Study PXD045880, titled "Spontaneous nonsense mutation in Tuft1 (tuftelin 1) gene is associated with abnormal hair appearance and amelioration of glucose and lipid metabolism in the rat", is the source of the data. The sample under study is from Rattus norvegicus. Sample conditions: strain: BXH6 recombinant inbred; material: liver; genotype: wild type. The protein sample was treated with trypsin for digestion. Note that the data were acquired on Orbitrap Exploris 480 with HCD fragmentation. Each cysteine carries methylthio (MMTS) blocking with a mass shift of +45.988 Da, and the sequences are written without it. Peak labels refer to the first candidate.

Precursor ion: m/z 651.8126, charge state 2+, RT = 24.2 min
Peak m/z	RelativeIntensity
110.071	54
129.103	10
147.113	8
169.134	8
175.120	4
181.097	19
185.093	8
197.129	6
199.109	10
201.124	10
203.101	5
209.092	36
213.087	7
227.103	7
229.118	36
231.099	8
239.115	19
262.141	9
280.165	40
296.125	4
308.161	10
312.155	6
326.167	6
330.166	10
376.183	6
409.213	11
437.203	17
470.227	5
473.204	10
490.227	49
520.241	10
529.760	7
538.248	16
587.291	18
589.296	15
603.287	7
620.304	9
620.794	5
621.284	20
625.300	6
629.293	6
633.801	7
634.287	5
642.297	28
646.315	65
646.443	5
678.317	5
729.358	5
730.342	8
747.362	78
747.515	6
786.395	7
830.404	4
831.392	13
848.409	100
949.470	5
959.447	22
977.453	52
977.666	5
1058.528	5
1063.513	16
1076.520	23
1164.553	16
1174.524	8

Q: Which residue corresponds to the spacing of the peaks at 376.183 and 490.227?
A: They sit 114.044 apart, and that matches asparagine (N) (residue mass 114.043).

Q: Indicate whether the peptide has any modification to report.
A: None.

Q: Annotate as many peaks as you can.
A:
m/z 147.11: y1 +K
m/z 262.14: y2 +D
m/z 376.18: y3 +N
m/z 490.23: y4 +N
m/z 589.30: y5 +V
m/z 646.32: y6 +G
m/z 747.36: y7 +T
m/z 848.41: y8 +T
m/z 977.45: y9 +E
m/z 1076.52: y10 +V
m/z 587.29: y11++ +P
m/z 227.10: b2 +EP
m/z 326.17: b3 +V
m/z 129.10: y1-H2O
m/z 473.20: y4-NH3
m/z 629.29: y6-NH3
m/z 729.36: y7-H2O
m/z 730.34: y7-NH3
m/z 830.40: y8-H2O
m/z 831.39: y8-NH3
m/z 959.45: y9-H2O
m/z 529.76: y10-H2O++
m/z 209.09: b2-H2O
m/z 308.16: b3-H2O
m/z 437.20: b4-H2O
m/z 538.25: b5-H2O
m/z 199.11: a2
m/z 169.13: int(PV-CO)
m/z 185.09: int(TT-H2O)
m/z 197.13: int(PV)
m/z 201.12: int(VE-CO)
m/z 203.10: int(TT)
m/z 213.09: int(ET-H2O)
m/z 229.12: int(VE)
m/z 231.10: int(ET)
m/z 312.16: int(VET-H2O)
m/z 330.17: int(VET)

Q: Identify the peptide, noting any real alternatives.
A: EPVETTGVNNDK
Confidence: 99%

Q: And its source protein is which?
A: Anamorsin (Ciapin1, Q5XID1), residues 97 to 108.